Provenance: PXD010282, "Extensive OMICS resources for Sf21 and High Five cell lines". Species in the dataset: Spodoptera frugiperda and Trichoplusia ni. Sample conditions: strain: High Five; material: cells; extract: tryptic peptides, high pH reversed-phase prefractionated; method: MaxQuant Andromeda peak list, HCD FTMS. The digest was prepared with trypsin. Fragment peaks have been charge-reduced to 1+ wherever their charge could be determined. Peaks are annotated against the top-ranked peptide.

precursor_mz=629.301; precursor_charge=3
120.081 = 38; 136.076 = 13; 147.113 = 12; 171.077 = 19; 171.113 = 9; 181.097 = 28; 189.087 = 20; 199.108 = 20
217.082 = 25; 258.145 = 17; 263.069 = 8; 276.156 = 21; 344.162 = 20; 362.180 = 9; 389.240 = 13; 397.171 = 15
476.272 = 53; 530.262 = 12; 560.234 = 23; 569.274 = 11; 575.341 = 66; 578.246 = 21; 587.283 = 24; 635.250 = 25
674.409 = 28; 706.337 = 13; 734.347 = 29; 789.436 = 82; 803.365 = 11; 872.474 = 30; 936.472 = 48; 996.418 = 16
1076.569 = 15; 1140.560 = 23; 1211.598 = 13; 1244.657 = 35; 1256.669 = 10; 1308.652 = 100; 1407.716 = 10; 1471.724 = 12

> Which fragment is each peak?
imm. F	120.081
imm. Y	136.076
y1	147.113
int. PT-28	171.113
int. PT-18	181.097
a2	189.087
int. PT	199.108
b2	217.082
y2-18	258.145
int. M(+15.99)D	263.069
y2	276.156
y3	389.240
b4-18	397.171
y4	476.272
int. PTYPA	530.262
b5-18	560.234
y5	575.341
b5	578.246
int. PTYPAG	587.283
int. PAGFM(+15.99)D	635.250
y6	674.409
y7	789.436
b8	803.365
y8-64	872.474
y8	936.472
y10-64	1076.569
y10	1140.560
y11	1211.598
y12-64	1244.657
y12	1308.652
y13-64	1407.716
y13	1471.724

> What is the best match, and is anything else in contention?
TDPTYPAGFM(+15.99)DVVSIEK - confident, 99%

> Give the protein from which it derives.
Small ribosomal subunit protein eS4 (RpS4, Q95V34, Spodoptera frugiperda), residues 78 to 94; the same sequence is also encoded elsewhere (other genes: 2).

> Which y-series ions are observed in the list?
y1, y2, y3, y4, y5, y6, y7, y8, y10, y11, y12 and y13.

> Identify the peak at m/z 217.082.
Peak at m/z 217.082, assigned b2: the first 2 residues (TD), charge 1+.